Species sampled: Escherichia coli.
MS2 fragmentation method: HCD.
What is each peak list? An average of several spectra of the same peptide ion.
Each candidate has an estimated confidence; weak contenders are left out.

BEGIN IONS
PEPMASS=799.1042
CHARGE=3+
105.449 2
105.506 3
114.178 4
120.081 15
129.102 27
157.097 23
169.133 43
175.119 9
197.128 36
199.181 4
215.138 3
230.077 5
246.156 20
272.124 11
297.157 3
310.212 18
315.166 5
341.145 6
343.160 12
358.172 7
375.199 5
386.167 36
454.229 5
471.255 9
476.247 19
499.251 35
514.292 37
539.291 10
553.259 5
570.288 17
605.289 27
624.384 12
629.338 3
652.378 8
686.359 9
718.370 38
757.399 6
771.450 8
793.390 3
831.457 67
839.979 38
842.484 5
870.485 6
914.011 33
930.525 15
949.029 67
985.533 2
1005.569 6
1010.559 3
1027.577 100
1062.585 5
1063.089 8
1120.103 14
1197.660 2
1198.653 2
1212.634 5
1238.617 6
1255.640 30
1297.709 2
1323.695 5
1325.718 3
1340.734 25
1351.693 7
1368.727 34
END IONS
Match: [Carbamyl]-LDNLAFPLRDGIPVLLETEAR
How sure: 99%
Formula: C107H175N29O33 | Calculated mass: 2394.2907 Da | Explained intensity: 86% | Cleavages seen: 16 of 20 | Protein match: UPF0434 protein YcaR (ycaR, P0AAZ7) | Residues: 31-51 | Stretches of unproven order: P7-G11
Explained peaks: 175.12 = y1, 246.16 = y2, 375.20 = y3, 476.25 = y4, 605.29 = y5, 718.37 = y6, 831.46 = y7, 930.53 = y8, 1027.58 = y9, 514.29 = y9²⁺, 839.98 = y15²⁺, 949.03 = y17²⁺, 1005.57 = y18²⁺, 1062.59 = y19²⁺, 1120.10 = y20²⁺, 157.10 = b1, 272.12 = b2, 386.17 = b3, 499.25 = b4, 570.29 = b5, 1255.64 = b11, 1368.73 = b12, 1010.56 = y9-NH3, 553.26 = b5-NH3, 1238.62 = b11-NH3, 1351.69 = b12-NH3, 129.10 = a1, 358.17 = a3, 471.26 = a4, 1340.73 = a12, 169.13 = int(PV-CO), 197.13 = int(PV), 230.08 = int(DN), 310.21 = int(IPV), 343.16 = int(DNL), 539.29 = int(PLRDG), 652.38 = int(PLRDGI), 120.08 = imm F, 1063.09 = y19²⁺ M+1